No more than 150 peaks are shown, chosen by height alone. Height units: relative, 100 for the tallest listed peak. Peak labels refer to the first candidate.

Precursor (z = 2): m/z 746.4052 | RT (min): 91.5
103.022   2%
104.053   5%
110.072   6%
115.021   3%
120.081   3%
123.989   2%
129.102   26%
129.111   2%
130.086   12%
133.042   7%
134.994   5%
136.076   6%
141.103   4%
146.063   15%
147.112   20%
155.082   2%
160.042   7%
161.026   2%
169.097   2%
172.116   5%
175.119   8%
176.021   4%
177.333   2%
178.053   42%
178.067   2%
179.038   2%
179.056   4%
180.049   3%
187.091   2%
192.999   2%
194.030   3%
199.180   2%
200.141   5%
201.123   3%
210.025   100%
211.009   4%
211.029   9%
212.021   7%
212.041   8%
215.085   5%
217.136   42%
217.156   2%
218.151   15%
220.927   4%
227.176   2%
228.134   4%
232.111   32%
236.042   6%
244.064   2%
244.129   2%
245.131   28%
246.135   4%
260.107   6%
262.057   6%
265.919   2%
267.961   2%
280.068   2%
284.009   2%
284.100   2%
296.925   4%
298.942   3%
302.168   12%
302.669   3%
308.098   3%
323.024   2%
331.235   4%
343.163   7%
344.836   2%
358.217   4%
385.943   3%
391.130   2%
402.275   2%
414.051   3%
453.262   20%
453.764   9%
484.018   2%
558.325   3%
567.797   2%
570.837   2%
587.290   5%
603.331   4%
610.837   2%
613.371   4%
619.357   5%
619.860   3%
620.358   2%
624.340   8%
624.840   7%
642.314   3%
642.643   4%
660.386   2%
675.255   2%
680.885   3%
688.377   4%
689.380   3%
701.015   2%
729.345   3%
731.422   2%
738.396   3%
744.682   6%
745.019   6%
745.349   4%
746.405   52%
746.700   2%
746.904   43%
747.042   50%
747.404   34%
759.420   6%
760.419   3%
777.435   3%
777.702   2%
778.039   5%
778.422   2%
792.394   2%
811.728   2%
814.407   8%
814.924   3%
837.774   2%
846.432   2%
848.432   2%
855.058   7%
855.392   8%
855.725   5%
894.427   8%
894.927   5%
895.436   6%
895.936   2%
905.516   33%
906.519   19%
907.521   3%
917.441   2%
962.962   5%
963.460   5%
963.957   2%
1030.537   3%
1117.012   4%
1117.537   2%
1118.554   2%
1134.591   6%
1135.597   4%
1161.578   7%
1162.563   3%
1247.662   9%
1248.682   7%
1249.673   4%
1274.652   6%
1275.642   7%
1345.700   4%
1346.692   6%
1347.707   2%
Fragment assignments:
ion	m/z
y1	147.112
y2	218.151
y3	331.235
y4	402.275
y8	905.516
y8++	453.262
y10	1134.591
y10++	567.797
y11	1247.662
y11++	624.340
y12++	680.885
b2	245.131
b3	358.217
b5	587.290
b10	1161.578
b11	1274.652
b12	1345.700
y1-H2O	129.102
y1-NH3	130.086
y2-H2O	200.141
y2-NH3	201.123
a2	217.136
parent++	746.405
IND internal	343.163
PRYSAL internal	688.377
imm(M)	104.053
imm(Y)	136.076
b2 13C	246.135
y8++ 13C	453.764
y11++ 13C	624.840
PRYSAL internal 13C	689.380
parent++ 13C	746.904
parent++ 13C2	747.404
y8 13C	906.519
y8 13C2	907.521
y10 13C	1135.597
b12 13C	1346.692
b12 13C2	1347.707
Top candidate: MIINDPRYSALAK
ID confidence: firm
Modified residues: none | Elemental formula: C66H110N18O19S | Monoisotopic mass: 1490.7915 Da | Precursor mass error: +2.9 ppm | Matched intensity: 43% | Cleavages seen: 8 of 12 | Precursor neutral mass: 1490.796 Da | Order not fixed by the main ion series: N4-D5, P6-S9

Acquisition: Organisms in this study: Homo sapiens and Mus musculus. The protease here was trypsin. MS/MS acquired on Q Exactive.